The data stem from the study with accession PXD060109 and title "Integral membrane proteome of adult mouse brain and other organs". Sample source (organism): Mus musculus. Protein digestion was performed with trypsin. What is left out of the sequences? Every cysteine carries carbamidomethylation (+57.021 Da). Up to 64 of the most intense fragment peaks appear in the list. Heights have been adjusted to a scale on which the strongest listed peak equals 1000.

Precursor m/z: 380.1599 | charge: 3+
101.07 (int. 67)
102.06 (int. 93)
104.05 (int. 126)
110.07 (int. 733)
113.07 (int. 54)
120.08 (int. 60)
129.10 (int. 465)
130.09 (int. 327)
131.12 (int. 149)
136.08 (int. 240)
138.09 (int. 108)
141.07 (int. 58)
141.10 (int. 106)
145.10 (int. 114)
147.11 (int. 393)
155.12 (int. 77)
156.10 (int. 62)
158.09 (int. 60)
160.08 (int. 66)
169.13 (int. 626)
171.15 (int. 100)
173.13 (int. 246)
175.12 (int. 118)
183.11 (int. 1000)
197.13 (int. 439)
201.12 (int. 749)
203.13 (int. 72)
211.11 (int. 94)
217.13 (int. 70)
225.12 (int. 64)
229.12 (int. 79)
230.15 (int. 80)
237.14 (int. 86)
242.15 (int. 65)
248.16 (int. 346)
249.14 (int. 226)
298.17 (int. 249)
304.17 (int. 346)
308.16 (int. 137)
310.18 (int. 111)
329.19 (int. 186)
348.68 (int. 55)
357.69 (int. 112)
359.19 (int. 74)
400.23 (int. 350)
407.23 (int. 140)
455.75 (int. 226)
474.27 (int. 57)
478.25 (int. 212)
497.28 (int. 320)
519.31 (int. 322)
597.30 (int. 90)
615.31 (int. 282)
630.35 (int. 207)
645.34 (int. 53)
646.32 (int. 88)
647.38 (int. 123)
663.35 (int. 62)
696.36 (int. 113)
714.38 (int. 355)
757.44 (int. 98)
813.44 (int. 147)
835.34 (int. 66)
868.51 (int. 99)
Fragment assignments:
102.06: imm. E
104.05: imm. M
110.07: imm. H
120.08: imm. F
129.10: y1-H2O
130.09: y1-NH3
147.11: y1
835.34: y6
Proposed sequence: MTADCEHFK - strong
Mass error: -0.4 ppm
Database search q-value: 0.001
Species: Mus musculus
Probably mixed in: EVPVVHTETK/3 at m/z 380.21, with b2 229.12, y2 248.16, y4 478.25, y5 615.31, y6 714.38, y7 813.44